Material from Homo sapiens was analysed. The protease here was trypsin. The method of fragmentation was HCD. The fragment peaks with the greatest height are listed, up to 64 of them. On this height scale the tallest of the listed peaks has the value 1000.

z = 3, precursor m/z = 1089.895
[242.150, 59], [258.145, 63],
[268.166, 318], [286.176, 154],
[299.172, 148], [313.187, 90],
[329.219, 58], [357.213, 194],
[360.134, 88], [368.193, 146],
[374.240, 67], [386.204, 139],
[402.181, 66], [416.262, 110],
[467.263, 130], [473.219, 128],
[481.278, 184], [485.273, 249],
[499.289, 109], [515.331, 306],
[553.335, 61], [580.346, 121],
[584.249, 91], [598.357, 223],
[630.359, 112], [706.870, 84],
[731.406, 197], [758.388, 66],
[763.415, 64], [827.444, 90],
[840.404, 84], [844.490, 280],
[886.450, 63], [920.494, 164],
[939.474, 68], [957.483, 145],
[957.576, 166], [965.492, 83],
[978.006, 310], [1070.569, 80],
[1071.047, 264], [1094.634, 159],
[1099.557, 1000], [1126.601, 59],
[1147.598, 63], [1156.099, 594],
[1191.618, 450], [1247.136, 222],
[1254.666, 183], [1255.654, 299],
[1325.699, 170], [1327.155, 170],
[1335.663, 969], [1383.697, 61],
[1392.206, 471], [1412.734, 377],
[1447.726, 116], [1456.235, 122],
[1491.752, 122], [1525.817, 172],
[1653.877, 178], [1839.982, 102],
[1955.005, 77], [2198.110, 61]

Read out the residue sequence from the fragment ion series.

With m/z 1089.895 and charge 3+, the precursor has a neutral mass of 3266.663 Da.

y series, reading in from the C-terminus, initial value water plus a proton (19.018):
y 416.262: +397.244 = a gap of unknown composition
y 515.331: +99.069 = V
y 630.359: +115.028 = D
y 731.406: +101.047 = T
y 844.490: +113.084 = L/I
y 957.576: +113.086 = L/I
y 1094.634: +137.058 = H
y 1254.666: +160.032 = C(+57.02)
y 1325.699: +71.033 = A
y 1412.734: +87.035 = S
y 1525.817: +113.083 = L/I
y 1653.877: +128.060 = Q
y 1839.982: +186.105 = maybe S + V; order not shown
y 1955.005: +115.023 = D
y 2198.110: +243.105 = maybe D + K, or D + Q, or E + N, or G + W; order not shown
Step from the final y ion to the whole peptide (MH+): 1069.56 = a gap of unknown composition

Starting from a proton (1.007), the b series reads from the N-terminus:
b 286.176: +285.169 = a gap of unknown composition
b 357.213: +71.037 = A
b 485.273: +128.060 = Q
b 598.357: +113.084 = L/I
b 758.388: +160.031 = C(+57.02)
b 886.450: +128.062 = Q
b 957.483: +71.033 = A
b 1070.569: +113.086 = L/I

So far the sequence reads (285.169 Da)AQLC[+57.0215]QAL(243.105 Da)D(186.105 Da)QLSAC[+57.0215]HLLTDV(397.244 Da), with masses in place of the unread parts. L = Leu or Ile.

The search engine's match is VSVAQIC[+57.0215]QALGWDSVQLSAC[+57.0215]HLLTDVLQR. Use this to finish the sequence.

- VSV: calculated 285.169, observed 285.169
- GW: calculated 243.101, observed 243.105
- SV: calculated 186.100, observed 186.105
- LQR: calculated 397.244, observed 397.244
Peptide mass: 3266.654 Da (calculated).

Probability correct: 0.99
Fragment ions: 242.150 [internal QI], 258.145 [internal SVA], 268.166 [b3-H2O], 286.176 [b3], 299.172 [internal VAQ], 313.187 [internal AQI], 329.219 [a4], 357.213 [b4], 360.134 [internal C[+57.0215]QA], 386.204 [internal SVAQ], 402.181 [internal QIC[+57.0215]], 416.262 [y3], 467.263 [b5-H2O], 473.219 [internal AQIC[+57.0215]], 485.273 [b5], 515.331 [y4], 580.346 [b6-H2O], 598.357 [b6], 630.359 [y5], 706.870 [y12++], 731.406 [y6], 758.388 [b7], 763.415 [y13++], 827.444 [y14++], 844.490 [y7], 886.450 [b8], 920.494 [y16++], 939.474 [b9-H2O], 957.483 [b9], 957.576 [y8], 978.006 [y17++], 1070.569 [b10], 1071.047 [y18++], 1094.634 [y9], 1099.557 [y19++], 1156.099 [y20++], 1191.618 [y21++], 1247.136 [y22-NH3++], 1254.666 [y10], 1255.654 [y22++], 1325.699 [y11], 1327.155 [y23-NH3++], 1335.663 [y23++], 1383.697 [y24-NH3++], 1392.206 [y24++], 1412.734 [y12], 1447.726 [y25-NH3++], 1456.235 [y25++], 1491.752 [y26++], 1525.817 [y13], 1653.877 [y14], 1839.982 [y16], 1955.005 [y17], 2198.110 [y19]